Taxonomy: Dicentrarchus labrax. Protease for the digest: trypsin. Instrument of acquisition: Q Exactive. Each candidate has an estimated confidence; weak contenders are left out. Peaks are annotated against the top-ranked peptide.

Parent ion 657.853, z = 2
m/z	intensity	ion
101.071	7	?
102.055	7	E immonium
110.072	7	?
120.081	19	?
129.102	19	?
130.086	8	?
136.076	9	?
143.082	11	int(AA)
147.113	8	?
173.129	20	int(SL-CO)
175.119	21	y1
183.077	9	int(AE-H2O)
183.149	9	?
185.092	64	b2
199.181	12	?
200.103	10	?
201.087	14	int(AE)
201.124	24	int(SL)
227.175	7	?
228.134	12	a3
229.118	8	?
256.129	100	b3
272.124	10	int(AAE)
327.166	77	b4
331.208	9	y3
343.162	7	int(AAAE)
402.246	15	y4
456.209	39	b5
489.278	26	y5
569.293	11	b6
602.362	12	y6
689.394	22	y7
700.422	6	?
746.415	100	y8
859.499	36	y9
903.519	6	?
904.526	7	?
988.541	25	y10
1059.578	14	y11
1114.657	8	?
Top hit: [Acetyl]-AAAAELGSLSAGVR (very strong, 99%)
PTMs: acetylation on the N-terminus; Formula: C55H95N17O20; Calculated monoisotopic mass: 1313.6939 Da; Order not fixed by the main ion series: A1-A2, G12-V13